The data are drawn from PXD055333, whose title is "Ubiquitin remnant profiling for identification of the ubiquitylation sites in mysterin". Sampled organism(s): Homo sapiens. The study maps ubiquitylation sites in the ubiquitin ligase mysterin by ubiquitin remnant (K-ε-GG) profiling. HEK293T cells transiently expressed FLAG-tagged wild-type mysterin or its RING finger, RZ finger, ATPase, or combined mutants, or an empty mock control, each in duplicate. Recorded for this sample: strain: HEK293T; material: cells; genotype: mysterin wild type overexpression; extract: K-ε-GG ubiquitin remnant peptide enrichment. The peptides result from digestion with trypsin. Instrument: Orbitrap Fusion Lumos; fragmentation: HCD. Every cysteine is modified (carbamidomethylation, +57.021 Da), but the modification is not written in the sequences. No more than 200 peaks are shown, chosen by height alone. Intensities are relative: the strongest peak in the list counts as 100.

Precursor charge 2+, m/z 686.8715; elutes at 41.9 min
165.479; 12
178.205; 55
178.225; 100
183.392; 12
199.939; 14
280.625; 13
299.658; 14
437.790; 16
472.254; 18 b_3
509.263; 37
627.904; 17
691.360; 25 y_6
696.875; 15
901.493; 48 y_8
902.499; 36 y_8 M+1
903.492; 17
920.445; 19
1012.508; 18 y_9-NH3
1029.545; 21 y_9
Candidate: TK[GG]QPIPAAYNR
Probability correct: 0.90
Modifications: a diglycine remnant of ubiquitin on K2 | Intensity explained: 33% | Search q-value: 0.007 | Taxon: Homo sapiens